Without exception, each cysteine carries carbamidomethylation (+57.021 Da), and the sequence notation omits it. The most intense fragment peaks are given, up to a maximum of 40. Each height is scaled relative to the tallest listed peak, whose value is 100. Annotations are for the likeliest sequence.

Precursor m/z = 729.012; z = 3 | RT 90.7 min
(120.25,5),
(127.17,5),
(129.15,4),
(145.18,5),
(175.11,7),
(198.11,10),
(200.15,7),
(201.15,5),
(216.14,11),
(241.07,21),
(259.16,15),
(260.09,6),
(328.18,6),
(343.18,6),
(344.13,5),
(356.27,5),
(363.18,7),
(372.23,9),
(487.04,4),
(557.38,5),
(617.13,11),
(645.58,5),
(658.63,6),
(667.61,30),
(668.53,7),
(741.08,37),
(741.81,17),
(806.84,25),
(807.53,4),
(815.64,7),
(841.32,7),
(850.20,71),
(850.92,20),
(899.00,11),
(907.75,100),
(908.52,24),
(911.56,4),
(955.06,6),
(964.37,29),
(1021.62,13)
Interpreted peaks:
175.11: y1+
363.18: y3+
617.13: y10++
667.61: y11++
741.08: y12++
806.84: y13++
850.20: y14++
907.75: y15++
964.37: y16++
145.18: b1+
259.16: b2+
372.23: b3+
955.06: y16-H2O++
241.07: b2-H2O+
120.25: imm F
Top hit: (carb)-TNLDSMFTCTRPLIEGMR (high, 90%)
Mods: carbamylation on the N-terminus; Calculated mass: 2184.0126 Da; Neutral mass: 2184.014 Da; Residues the ladder does not order: C9-E15, G16-M17

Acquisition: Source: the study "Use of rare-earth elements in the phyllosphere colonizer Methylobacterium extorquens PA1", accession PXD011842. The sample was sourced from Methylorubrum extorquens PA1. The sample: strain: PA1; material: bacterial cells. Enzymatic digestion was performed using trypsin. Spectra were acquired by HCD fragmentation; the instrument was Orbitrap Fusion. Fragment tolerance: 0.5 m/z.